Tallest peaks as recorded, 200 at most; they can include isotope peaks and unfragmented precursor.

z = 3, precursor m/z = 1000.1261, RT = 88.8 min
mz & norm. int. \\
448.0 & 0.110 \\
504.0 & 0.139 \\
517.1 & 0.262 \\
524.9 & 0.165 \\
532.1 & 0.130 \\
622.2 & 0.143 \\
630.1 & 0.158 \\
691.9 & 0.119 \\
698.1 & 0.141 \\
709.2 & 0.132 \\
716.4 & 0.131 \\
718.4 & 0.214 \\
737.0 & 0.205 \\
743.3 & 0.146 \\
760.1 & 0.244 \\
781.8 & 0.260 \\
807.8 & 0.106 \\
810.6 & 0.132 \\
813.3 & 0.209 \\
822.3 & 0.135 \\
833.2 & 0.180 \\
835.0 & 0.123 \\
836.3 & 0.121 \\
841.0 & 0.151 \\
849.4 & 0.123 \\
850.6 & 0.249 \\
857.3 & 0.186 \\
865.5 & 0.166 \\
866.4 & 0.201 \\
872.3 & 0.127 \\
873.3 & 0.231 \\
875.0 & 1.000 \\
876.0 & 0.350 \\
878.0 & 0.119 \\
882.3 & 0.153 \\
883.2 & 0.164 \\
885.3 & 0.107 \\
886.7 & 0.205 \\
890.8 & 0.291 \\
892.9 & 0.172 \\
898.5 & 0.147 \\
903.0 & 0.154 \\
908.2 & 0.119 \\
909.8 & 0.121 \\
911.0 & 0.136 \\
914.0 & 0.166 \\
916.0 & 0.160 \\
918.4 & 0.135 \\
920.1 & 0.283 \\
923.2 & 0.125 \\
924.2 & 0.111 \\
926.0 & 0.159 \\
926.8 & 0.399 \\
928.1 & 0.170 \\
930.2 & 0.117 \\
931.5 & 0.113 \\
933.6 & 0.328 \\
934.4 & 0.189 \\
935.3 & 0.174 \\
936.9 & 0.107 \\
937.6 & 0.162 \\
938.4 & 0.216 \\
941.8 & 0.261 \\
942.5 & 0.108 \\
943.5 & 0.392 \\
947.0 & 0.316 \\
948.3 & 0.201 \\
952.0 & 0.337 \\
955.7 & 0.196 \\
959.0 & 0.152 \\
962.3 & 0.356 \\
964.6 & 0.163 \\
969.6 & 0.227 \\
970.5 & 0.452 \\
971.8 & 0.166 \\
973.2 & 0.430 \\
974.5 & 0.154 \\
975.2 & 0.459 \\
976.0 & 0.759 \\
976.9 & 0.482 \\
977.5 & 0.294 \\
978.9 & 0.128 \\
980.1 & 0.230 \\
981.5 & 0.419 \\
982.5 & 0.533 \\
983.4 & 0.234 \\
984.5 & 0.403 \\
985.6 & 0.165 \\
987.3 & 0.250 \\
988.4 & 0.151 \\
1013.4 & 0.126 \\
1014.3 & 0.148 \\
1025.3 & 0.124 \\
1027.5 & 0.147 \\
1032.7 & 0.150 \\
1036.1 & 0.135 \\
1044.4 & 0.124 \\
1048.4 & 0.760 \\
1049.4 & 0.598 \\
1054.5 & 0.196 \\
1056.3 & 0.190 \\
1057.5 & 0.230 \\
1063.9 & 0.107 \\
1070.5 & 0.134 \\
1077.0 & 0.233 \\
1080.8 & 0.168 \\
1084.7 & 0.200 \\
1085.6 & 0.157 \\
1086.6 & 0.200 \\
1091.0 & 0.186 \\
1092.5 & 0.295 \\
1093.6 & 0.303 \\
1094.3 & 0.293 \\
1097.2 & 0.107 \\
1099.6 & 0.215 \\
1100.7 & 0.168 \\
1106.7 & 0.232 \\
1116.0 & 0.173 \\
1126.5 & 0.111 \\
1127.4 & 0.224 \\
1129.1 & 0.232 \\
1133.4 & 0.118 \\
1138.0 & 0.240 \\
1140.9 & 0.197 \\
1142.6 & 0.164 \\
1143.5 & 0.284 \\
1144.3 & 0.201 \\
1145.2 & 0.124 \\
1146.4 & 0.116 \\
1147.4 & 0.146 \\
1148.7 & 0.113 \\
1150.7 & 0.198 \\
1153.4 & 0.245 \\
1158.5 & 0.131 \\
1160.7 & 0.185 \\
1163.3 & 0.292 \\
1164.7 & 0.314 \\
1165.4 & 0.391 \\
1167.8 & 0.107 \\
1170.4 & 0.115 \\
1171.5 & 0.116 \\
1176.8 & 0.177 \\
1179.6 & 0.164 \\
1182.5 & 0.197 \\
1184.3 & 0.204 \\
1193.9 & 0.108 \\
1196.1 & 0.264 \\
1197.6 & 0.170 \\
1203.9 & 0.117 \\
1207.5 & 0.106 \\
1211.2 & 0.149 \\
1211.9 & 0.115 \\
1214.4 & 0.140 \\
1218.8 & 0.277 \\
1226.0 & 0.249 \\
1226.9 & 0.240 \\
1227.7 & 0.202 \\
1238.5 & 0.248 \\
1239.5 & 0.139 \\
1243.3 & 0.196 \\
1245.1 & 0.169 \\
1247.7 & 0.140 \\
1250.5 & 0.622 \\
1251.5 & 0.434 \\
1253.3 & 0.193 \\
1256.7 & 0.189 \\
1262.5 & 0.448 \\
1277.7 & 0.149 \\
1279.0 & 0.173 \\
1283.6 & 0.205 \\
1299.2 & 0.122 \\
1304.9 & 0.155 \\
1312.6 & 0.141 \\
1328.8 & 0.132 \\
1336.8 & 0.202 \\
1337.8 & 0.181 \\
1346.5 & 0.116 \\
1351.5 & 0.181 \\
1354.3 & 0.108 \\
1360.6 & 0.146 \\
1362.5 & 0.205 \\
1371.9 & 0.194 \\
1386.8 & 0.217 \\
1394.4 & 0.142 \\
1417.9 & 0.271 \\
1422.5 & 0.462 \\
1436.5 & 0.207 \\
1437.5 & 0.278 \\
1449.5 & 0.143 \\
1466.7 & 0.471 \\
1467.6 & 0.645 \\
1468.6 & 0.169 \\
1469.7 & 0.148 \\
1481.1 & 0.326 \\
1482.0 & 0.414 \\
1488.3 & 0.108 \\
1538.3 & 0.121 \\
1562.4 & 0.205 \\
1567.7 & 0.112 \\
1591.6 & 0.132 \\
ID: FKEPPAYGPMCDILWSDPLEDFGNEK
Probability correct: 0.90
Modified residues: none
Formula: C137H196N30O42S2
Theoretical neutral mass: 2997.3565 Da
Matched intensity: 11%
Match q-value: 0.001
Stretches of unproven order: F1-A6, Y7-W15, P18-K26
Annotated peaks:
875.0 b15^2
918.4 b16^2
976.0 b17^2
1048.4 y9
1049.4 y9 13C
1165.4 y20^2
1250.5 y11
1251.5 y11 13C

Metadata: Digestion enzyme: trypsin. Fragmented by CID. MS2 resolution: low (0.5 m/z tolerance).